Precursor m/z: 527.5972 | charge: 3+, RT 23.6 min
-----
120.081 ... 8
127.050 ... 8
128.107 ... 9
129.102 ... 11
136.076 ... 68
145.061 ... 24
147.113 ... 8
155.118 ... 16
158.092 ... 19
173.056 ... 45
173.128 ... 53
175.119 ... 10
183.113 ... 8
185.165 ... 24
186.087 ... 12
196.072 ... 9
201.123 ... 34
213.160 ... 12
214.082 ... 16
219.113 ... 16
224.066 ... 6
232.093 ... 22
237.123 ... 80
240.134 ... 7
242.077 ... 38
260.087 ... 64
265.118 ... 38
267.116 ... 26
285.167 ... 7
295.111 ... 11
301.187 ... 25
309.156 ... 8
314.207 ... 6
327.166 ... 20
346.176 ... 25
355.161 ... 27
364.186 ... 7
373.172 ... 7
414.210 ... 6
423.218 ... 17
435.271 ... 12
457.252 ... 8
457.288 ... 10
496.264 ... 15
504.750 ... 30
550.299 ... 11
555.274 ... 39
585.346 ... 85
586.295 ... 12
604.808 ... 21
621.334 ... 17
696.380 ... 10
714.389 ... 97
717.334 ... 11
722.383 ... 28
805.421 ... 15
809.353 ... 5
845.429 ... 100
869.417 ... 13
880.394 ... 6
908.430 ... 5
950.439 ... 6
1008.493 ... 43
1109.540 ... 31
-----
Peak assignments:
m/z 147.113: y1 +K
m/z 301.187: y3 +PG
m/z 457.288: y4 +R
m/z 585.346: y6 +GA
m/z 714.389: y7 +E
m/z 845.429: y8 +M
m/z 423.218: y8²⁺
m/z 1008.493: y9 +Y
m/z 504.750: y9²⁺
m/z 1109.540: y10 +T
m/z 555.274: y10²⁺
m/z 604.808: y11²⁺ +V
m/z 173.056: b2 +DG
m/z 260.087: b3 +S
m/z 373.172: b4 +I
m/z 129.102: y1-H2O
m/z 696.380: y7-H2O
m/z 414.210: y8-H2O²⁺
m/z 242.077: b3-H2O
m/z 355.161: b4-H2O
m/z 145.061: a2
m/z 232.093: a3
m/z 173.128: internal SI-CO
m/z 183.113: internal SI-H2O
m/z 185.165: internal IV-CO
m/z 201.123: internal SI
m/z 213.160: internal IV
m/z 237.123: internal TY-CO
m/z 265.118: internal TY
m/z 267.116: internal YM-CO
m/z 285.167: internal GAR
m/z 295.111: internal YM
m/z 314.207: internal IVT
m/z 346.176: internal VTY-H2O
m/z 364.186: internal VTY
m/z 136.076: Y immonium
Top hit: DGSIVTYMEGARPGK
Assignment confidence: 0.99
Next best: none
PTMs: none; Precursor error: +2.1 ppm; Explained intensity: 78%; Protein match: Alkyl hydroperoxide reductase/ Thiol specific antioxidant/ Mal allergen (Cthe_1947, A3DGT6); Organism: Acetivibrio thermocellus; Precursor neutral mass: 1579.770 Da; Residues the ladder does not order: D1-G2, G10-A11, P13-G14

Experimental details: Digestion enzyme: trypsin. For these measurements the instrument was Q Exactive and fragmentation was done by HCD.